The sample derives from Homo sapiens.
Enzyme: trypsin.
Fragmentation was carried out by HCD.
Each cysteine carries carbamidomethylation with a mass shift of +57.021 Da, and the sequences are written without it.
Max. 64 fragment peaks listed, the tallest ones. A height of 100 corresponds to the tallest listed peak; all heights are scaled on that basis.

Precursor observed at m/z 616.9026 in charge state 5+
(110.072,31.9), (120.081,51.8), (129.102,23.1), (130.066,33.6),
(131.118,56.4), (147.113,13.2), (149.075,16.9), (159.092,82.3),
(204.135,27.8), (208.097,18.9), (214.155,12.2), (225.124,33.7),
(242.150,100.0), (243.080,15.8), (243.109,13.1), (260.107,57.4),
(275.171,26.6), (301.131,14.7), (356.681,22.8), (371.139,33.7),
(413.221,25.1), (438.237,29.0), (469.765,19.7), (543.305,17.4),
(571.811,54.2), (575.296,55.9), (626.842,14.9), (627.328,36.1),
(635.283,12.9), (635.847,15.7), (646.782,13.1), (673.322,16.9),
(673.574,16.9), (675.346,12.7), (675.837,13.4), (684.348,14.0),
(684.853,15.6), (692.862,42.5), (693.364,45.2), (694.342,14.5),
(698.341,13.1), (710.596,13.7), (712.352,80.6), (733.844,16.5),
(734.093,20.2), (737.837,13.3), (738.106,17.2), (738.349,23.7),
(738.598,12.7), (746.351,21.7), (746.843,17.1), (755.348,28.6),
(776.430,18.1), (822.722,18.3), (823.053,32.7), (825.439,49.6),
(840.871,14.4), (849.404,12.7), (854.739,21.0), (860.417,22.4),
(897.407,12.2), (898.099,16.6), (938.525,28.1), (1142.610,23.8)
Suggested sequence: LQMQIGSHEHFNSWNQGFIIHHYAGK at M+1 (fairly high)
Modifications: none; Elemental formula: C140H199N41O37S; Theoretical neutral mass: 3078.4671 Da; Share of listed intensity explained: 70%; Backbone bonds with an ion: 16 of 25; Protein's organism: Homo sapiens; Observed mass: 3079.477 Da (M+1 peak); Residues the ladder does not order: L1-Q2, M3-Q4, G6-S13
Assignments:
110.072: immonium H
120.081: immonium F
129.102: y1-H2O
147.113: y1
159.092: immonium W
204.135: y2
214.155: a2
225.124: b2-NH3
242.150: b2
243.109: int NQ
260.107: int QM
275.171: y3
301.131: int WN
356.681: y6 2+
413.221: y7 2+
438.237: y4
469.765: y8 2+
543.305: y9 2+
571.811: y10 2+
575.296: y5
627.328: y11-NH3 2+
635.847: y11 2+
684.348: y12-NH3 2+
684.853: y12-NH3 2+ isotope
692.862: y12 2+
693.364: y12 2+ isotope
712.352: y6
746.351: b13-H2O 2+
746.843: b13-NH3 2+
755.348: b13 2+
822.722: y21 3+
823.053: y21 3+ isotope
825.439: y7
860.417: y22 3+
938.525: y8
1142.610: y10